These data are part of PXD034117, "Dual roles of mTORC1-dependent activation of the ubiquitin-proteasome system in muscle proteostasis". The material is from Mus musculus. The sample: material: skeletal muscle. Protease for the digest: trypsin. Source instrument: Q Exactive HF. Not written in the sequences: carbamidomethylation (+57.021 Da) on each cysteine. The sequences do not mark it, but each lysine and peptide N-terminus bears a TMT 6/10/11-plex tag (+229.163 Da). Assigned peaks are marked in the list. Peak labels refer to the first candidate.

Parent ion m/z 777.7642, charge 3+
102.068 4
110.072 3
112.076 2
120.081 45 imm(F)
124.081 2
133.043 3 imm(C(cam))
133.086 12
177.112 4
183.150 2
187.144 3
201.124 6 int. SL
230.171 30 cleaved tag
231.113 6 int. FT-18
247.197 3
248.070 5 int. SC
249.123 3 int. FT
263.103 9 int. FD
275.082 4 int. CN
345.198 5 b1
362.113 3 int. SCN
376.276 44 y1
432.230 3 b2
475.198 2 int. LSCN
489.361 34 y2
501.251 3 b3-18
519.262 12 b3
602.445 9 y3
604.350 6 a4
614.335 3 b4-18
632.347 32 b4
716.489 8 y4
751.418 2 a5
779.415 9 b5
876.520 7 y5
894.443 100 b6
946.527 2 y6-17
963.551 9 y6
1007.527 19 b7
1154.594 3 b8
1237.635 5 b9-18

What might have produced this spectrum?
- DSSLFDIFTLSCNLLK: confident

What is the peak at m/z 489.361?
m/z 489.361: y2, the last 2 residues (LK), charge 1+.

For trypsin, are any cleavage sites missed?
No missed cleavages.